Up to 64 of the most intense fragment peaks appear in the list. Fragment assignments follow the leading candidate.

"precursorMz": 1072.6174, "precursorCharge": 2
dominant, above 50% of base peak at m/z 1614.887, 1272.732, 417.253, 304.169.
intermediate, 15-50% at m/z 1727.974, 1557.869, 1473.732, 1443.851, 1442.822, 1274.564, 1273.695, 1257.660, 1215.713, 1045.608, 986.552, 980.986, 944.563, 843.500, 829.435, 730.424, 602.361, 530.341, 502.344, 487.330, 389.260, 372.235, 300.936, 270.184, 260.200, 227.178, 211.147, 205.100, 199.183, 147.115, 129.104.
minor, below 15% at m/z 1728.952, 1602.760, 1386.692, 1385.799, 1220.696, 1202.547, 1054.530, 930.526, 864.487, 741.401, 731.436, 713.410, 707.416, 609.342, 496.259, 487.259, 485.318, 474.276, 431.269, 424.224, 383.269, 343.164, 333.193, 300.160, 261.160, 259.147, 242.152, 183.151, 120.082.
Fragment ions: y1 +K 147.115; y2 +I 260.200; y4 +QV 487.330; y5 +D 602.361; y6 +Q 730.424; y7 +I 843.500; y8 +T 944.563; y9 +T 1045.608; y11 +GL 1215.713; y12 +G 1272.732; y13 +I 1385.799; y14 +G 1442.822; y15 +N(+0.98) 1557.869; y16 +G 1614.887; y17 +L 1727.974; y17^2+ 864.487; b2 +FG 205.100; b3 +V 304.169; b4 +I 417.253; b5 +L 530.341; b11 986.552; y1-H2O 129.104; y14-NH3^2+ 713.410; b8-H2O 741.401; a4 389.260; a5 502.344; internal IL-CO 199.183; internal IL 227.178; internal IQ 242.152; internal GVI 270.184; internal DQV 343.164; internal GVIL 383.269; imm. F 120.082
Best match: FGVILGN(+0.98)GIGGLTTIQDQVIK (confidence 99%)
PTMs: deamidation on N7
Formula: C97H162N24O30
Mass error: +14.6 ppm
Explained intensity: 65%
Bonds covered: 18 of 20
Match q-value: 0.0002
Residues the ladder does not order: F1-G2, Q18-V19

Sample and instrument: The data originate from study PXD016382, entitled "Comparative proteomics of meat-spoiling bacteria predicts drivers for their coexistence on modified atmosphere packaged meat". Experimental condition: material: bacterial cells; medium: meat simulation medium; time: exponential growth phase. Digested with trypsin. MS instrument: Q Exactive HF-X | fragmentation: HCD.